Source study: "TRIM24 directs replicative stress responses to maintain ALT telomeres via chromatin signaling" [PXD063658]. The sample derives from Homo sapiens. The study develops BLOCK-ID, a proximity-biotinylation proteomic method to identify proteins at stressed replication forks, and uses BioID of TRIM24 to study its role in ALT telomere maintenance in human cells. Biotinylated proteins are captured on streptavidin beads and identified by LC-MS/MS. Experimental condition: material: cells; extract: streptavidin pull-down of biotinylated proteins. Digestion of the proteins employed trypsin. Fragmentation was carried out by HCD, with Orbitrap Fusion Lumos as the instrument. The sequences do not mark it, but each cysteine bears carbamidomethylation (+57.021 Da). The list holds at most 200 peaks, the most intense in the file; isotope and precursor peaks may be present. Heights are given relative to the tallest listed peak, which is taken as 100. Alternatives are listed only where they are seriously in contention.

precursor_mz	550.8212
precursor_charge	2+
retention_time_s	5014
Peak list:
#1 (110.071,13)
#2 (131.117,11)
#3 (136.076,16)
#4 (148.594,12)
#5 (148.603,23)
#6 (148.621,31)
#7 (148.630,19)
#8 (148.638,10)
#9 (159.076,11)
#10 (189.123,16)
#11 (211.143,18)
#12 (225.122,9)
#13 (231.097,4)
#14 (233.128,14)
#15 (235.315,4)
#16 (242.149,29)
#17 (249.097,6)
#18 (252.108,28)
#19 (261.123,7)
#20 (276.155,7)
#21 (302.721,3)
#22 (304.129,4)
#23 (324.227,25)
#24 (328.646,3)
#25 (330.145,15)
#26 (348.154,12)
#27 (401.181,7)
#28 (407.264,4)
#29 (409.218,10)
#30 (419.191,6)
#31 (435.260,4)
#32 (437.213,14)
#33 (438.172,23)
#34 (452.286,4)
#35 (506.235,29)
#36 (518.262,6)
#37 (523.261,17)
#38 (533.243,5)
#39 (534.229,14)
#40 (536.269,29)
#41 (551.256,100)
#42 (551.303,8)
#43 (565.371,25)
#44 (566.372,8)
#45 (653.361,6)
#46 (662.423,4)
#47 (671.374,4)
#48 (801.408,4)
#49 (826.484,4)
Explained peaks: 136.076 = immonium Y, 189.123 = y2, 225.122 = b2-NH3, 242.149 = b2, 276.155 = y3, 324.227 = internal PLL, 330.145 = internal PYS-H2O, 348.154 = internal PYS, 419.191 = internal PYSA, 435.260 = b4-NH3, 452.286 = b4, 518.262 = y5-H2O, 536.269 = y5, 565.371 = b5, 566.372 = b5 13C, 662.423 = b6, 671.374 = internal PLLPYS
Interpretation: LQPLLPYSAV
Confidence: 0.99
Also possible: -
PTMs: none
Theoretical neutral mass: 1099.6277 Da
From protein: Coiled-coil domain-containing protein 71 (CCDC71, Q8IV32)